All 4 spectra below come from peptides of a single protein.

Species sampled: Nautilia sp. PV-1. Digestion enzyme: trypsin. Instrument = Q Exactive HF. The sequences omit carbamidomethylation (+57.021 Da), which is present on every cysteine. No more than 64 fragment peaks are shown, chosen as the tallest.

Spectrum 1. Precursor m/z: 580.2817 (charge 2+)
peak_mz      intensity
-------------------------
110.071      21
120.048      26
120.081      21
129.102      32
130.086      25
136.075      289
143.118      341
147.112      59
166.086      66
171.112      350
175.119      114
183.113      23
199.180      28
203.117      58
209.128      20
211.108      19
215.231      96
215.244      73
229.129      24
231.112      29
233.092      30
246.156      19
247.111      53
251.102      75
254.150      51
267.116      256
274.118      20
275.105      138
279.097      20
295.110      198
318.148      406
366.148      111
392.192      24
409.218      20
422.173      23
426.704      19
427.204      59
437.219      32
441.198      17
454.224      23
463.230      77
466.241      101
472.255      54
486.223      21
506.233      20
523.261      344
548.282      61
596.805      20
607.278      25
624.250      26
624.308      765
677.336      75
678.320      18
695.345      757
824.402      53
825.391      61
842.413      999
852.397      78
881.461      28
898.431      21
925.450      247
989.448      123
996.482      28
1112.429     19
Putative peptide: AVM(ox)FATGGYAR 99%
Peak labels: 175.12 [y1], 246.16 [y2], 409.22 [y3], 466.24 [y4], 523.26 [y5], 624.31 [y6], 695.35 [y7], 842.41 [y8], 989.45 [y9], 171.11 [b2], 318.15 [b3], 229.13 [y2-17], 392.19 [y3-17], 506.23 [y5-17], 607.28 [y6-17], 677.34 [y7-18], 678.32 [y7-17], 824.40 [y8-18], 825.39 [y8-17], 925.45 [y9-64], 486.22 [y9-18(2+)], 254.15 [b3-64], 472.26 [b5-64], 143.12 [a2], 548.28 [p-64(2+)], 247.11 [internal VM(ox)], 267.12 [internal M(ox)F-28], 295.11 [internal M(ox)F], 366.15 [internal M(ox)FA], 120.08 [imm. F], 136.08 [imm. Y]

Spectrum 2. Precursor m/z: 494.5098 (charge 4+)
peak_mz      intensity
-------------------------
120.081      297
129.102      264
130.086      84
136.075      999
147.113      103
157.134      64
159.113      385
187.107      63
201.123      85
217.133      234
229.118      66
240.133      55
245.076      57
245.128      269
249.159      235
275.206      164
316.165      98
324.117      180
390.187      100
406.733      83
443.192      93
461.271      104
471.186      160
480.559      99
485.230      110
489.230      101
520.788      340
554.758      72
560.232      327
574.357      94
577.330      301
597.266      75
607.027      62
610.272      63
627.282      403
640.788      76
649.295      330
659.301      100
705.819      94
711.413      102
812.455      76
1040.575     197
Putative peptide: EDPFAVYLDLTHLGEKK 99%
Peak labels: 147.11 [y1], 275.21 [y2], 461.27 [y4], 574.36 [y5], 711.41 [y6], 812.46 [y7], 406.73 [y7(2+)], 1040.58 [y9], 520.79 [y9(2+)], 577.33 [y10(2+)], 245.08 [b2], 560.23 [b5], 659.30 [b6], 129.10 [y1-18], 130.09 [y1-17], 324.12 [b3-18], 471.19 [b4-18], 201.12 [internal LD-28], 217.13 [internal PF-28], 229.12 [internal LD], 245.13 [internal PF], 316.17 [internal PFA], 120.08 [imm. F], 136.08 [imm. Y]

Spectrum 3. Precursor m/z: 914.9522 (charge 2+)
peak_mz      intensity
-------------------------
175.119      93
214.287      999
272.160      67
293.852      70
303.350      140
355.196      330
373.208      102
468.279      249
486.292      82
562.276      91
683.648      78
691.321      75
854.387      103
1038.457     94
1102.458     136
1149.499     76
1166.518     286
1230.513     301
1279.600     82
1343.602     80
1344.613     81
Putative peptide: TGLTLLQTM(ox)YEQCVR 99%
Peak labels: 175.12 [y1], 562.28 [y4], 691.32 [y5], 854.39 [y6], 1102.46 [y8], 1230.51 [y9], 1343.60 [y10], 272.16 [b3], 373.21 [b4], 486.29 [b5], 1166.52 [y9-64], 1279.60 [y10-64], 355.20 [b4-18], 468.28 [b5-18], 1344.61 [y10 M+1]

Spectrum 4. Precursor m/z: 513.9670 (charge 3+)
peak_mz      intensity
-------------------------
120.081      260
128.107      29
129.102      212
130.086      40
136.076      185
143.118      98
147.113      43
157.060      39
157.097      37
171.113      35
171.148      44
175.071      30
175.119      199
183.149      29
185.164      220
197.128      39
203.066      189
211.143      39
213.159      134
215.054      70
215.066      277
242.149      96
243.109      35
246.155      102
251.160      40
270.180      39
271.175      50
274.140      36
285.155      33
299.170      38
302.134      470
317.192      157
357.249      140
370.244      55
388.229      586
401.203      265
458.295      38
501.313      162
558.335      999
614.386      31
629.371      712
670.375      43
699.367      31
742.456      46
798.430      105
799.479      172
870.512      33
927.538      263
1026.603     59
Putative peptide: SDVVIVGAGLAGLAAAR 99%
Peak labels: 175.12 [y1], 246.16 [y2], 317.19 [y3], 388.23 [y4], 501.31 [y5], 251.16 [y5(2+)], 558.34 [y6], 629.37 [y7], 742.46 [y8], 799.48 [y9], 870.51 [y10], 927.54 [y11], 1026.60 [y12], 203.07 [b2], 302.13 [b3], 401.20 [b4], 670.38 [b7], 798.43 [b9], 175.07 [a2], 274.14 [a3], 129.10 [internal VG-28], 143.12 [internal GL-28], 157.10 [internal VG], 171.11 [internal GL], 185.16 [internal VI-28], 213.16 [internal VI], 242.15 [internal AGL], 270.18 [internal IVG], 285.16 [internal VGAG], 299.17 [internal GAGL]

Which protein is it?
Succinate dehydrogenase flavoprotein subunit (NAMH_1053, B9L9Z4, Nautilia profundicola).

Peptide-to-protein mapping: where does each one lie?
SDVVIVGAGLAGLAAAR (7-23), TGLTLLQTMYEQCVR (131-145), AVMFATGGYAR (186-196), EDPFAVYLDLTHLGEKK (294-310).

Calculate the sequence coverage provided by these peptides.
Together they cover 60 out of 568 residues (11%).